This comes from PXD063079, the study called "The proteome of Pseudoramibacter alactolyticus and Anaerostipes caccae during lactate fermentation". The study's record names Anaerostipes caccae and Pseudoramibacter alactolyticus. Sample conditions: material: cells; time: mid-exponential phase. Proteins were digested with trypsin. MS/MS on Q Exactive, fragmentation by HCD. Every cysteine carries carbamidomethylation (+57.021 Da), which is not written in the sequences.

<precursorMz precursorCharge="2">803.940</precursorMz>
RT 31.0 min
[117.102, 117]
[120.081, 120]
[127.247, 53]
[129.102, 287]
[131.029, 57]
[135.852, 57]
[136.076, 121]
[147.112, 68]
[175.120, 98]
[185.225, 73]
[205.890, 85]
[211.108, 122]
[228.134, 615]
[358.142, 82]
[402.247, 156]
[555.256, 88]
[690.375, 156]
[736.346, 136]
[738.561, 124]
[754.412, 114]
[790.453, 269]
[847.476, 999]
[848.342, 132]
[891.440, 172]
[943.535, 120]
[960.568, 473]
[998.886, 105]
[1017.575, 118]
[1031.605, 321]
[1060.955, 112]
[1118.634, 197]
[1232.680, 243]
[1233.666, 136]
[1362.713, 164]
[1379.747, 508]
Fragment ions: y1 +R = 175.120 | y4 +GGL = 402.247 | y7 +PYK = 790.453 | y8 +G = 847.476 | y9 +I = 960.568 | y10 +A = 1031.605 | y11 +S = 1118.634 | y12 +N = 1232.680 | y13 +F = 1379.747 | y13^2 = 690.375 | y14^2 +Q = 754.412 | b2 +VQ = 228.134 | y9-NH3 = 943.535 | y13-NH3 = 1362.713 | b2-NH3 = 211.108 | imm. F = 120.081 | imm. Y = 136.076
ID: VQFNSAIGPYKGGLR [99%]
Modifications: none
Molecular formula: C73H115N21O20
Bonds covered: 10 of 14
Residues whose order the peaks leave open: P9-K11, G12-L14